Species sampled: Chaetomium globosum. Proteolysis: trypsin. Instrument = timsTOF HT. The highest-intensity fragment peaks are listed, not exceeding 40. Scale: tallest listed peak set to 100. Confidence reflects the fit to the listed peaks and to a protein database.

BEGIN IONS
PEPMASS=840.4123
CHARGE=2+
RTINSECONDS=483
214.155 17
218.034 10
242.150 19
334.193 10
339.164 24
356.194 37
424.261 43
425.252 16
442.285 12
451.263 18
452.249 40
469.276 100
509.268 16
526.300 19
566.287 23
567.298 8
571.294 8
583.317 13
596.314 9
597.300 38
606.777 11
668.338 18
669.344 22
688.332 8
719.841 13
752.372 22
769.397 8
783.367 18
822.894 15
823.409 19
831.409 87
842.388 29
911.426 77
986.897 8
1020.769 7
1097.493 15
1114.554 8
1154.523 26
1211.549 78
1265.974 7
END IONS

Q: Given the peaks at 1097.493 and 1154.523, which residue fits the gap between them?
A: Measured gap 57.030 versus residue mass 57.021: a match to glycine (G).

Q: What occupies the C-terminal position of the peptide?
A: Arginine, R.

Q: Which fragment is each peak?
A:
| m/z | ion |
|---|---|
| 597.30 | y5+ |
| 668.34 | y6+ |
| 783.37 | y7+ |
| 911.43 | y9+ |
| 1097.49 | y10+ |
| 1154.52 | y11+ |
| 1211.55 | y12+ |
| 719.84 | y14++ |
| 242.15 | b2+ |
| 356.19 | b3+ |
| 469.28 | b4+ |
| 526.30 | b5+ |
| 583.32 | b6+ |
| 769.40 | b7+ |
| 339.16 | b3-NH3+ |
| 451.26 | b4-H2O+ |
| 452.25 | b4-NH3+ |
| 509.27 | b5-NH3+ |
| 566.29 | b6-NH3+ |
| 752.37 | b7-NH3+ |
| 823.41 | b8-NH3+ |
| 214.16 | a2+ |
| 831.41 | parent-H2O++ |

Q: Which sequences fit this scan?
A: QLNIGGWAGDATYGTR
Assignment confidence: 0.99

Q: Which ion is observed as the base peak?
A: m/z 469.276 is b4+: the first 4 residues (QLNI), charge 1+.

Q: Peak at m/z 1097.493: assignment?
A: The identity of the m/z 1097.493 peak is y10+: the last 10 residues (WAGDATYGTR), charge 1+.

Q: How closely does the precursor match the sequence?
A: Taking 840.4104 as the calculated m/z, the error equals +2.2 ppm.

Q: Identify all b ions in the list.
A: b2, b3, b4, b5, b6 and b7.